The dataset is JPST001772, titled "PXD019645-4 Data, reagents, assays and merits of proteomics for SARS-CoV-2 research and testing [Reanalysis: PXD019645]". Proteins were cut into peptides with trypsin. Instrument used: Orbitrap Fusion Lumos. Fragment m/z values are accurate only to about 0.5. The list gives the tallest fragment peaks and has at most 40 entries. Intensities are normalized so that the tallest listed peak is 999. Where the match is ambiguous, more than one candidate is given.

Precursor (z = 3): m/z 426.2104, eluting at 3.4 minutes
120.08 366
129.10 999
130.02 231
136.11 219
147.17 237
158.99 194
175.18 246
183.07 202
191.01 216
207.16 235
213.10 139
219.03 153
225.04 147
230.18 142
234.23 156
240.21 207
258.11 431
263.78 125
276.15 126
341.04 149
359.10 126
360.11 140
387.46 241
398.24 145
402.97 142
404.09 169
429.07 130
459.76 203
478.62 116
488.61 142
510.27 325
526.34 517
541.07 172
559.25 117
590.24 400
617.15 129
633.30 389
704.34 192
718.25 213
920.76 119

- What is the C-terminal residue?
  K, lysine.

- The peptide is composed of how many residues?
  It contains 10 residues.

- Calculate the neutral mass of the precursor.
  1275.609 Da, obtained as 3 × (m/z − 1.00728).

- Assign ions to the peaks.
  y1 +K = 147.17, y2 +E = 276.15, y3 +Q = 404.09, y4 +W = 590.24, y5 +K = 718.25, y5^2+ = 360.11, y7^2+ +AE = 459.76, y8^2+ +T = 510.27, b2 +QE = 258.11, b3 +T = 359.10, b5 +AE = 559.25, y1-H2O = 129.10, b3-H2O = 341.04, a2 = 230.18, y5^3+ or b2-H2O = 240.21, immonium W = 158.99

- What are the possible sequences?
  QETAEKWQEK
Certainty: very high
Other contenders: nothing close

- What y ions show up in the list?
  y1, y2, y3, y4, y5, y7 and y8.

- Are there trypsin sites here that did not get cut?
  1 skipped, after K6.